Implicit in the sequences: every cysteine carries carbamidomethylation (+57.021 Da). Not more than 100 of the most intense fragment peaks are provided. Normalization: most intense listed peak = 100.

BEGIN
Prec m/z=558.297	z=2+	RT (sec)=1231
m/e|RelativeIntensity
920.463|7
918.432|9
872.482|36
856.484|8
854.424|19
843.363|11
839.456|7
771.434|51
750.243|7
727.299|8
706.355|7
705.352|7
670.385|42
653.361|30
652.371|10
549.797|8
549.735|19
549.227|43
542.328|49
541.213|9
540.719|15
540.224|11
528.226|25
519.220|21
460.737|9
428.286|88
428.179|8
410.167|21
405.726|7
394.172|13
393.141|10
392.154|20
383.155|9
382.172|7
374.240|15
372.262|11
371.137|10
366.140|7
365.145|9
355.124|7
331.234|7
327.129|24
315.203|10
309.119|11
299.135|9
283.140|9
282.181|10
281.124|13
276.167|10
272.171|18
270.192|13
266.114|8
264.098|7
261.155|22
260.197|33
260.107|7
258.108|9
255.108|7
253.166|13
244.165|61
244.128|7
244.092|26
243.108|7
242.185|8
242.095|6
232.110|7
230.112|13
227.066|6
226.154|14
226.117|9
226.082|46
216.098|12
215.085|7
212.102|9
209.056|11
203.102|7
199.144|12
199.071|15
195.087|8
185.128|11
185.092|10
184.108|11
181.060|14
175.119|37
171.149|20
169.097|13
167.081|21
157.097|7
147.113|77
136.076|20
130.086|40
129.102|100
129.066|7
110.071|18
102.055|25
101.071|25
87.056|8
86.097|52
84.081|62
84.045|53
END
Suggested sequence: QMQENLKPK
Match confidence: 0.95
Elemental formula: C47H82N14O15S | Theoretical neutral mass: 1114.5805 Da | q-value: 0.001 | Source protein: Protein-tyrosine kinase 2-beta (Ptk2b, Q9QVP9) | Observed mass: 1114.579 Da | Residues the ladder does not order: Q1-M2, Q3-L6
Assigned peaks: 147.113 y1; 244.165 y2; 372.262 y3; 856.484 y7; 260.107 b2; 129.102 y1-H2O; 130.086 y1-NH3; 226.154 y2-H2O; 839.456 y7-NH3; 242.095 b2-H2O; 371.137 b3-NH3; 727.299 b6-NH3; 854.424 b7-H2O; 101.071 a1; 232.110 a2; 84.045 imm E-H2O; 84.081 imm K-NH3; 86.097 imm L/I; 87.056 imm N; 102.055 imm E

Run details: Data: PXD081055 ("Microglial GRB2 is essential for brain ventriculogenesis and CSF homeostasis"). Organism of origin: Mus musculus. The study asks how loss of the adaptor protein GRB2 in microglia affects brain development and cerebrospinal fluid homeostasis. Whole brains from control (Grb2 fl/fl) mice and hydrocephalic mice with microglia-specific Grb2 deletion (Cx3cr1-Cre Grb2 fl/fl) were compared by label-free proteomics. Experimental condition: material: whole brain; genotype: wild type (Grb2 fl/fl control). The protease here was trypsin. Fragmentation by HCD; spectra measured on Q Exactive Plus.